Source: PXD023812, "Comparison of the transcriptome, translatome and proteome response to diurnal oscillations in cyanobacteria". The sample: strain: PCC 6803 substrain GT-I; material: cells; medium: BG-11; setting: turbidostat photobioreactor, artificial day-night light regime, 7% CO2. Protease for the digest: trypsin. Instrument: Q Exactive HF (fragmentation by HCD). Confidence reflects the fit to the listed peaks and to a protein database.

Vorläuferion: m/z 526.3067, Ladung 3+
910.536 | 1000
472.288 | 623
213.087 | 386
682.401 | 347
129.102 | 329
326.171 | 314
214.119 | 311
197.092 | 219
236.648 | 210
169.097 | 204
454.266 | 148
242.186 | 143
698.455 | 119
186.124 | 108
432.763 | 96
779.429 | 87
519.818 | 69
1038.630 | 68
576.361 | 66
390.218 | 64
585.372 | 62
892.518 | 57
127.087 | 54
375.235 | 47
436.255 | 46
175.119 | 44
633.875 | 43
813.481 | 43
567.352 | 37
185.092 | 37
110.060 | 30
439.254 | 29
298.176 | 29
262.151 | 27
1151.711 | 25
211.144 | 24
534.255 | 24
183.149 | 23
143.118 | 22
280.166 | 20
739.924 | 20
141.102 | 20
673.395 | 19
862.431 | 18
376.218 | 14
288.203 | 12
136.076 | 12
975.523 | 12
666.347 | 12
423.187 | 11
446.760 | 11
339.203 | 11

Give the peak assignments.
175.12  y1 +R
262.15  y2 +S
375.24  y3 +L
472.29  y4 +P
236.65  y4(2+)
585.37  y5 +L
698.46  y6 +L
813.48  y7 +D
910.54  y8 +P
1038.63  y9 +K
519.82  y9(2+)
1151.71  y10 +L
576.36  y10(2+)
633.88  y11(2+) +D
682.40  y12(2+) +P
214.12  b2 +VN
892.52  y8-H2O
673.40  y12-H2O(2+)
197.09  b2-NH3
862.43  b8-NH3
975.52  b9-NH3
186.12  a2
183.15  internal LP-CO
185.09  internal PD-CO
211.14  internal LP
213.09  internal PD
242.19  internal LK
280.17  internal PLS-H2O
298.18  internal PLS
326.17  internal PDL
439.25  internal PDLL
454.27  internal PDLK
666.35  internal PDLKPD

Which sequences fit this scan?
#1 VNPDLKPDLLPLSR (confidence 99%)

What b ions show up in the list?
b2.

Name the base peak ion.
m/z 910.536 is identified as y8, representing the last 8 residues (PDLLPLSR), charge 1+.

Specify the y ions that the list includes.
y1, y2, y3, y4, y5, y6, y7, y8, y9, y10, y11 and y12.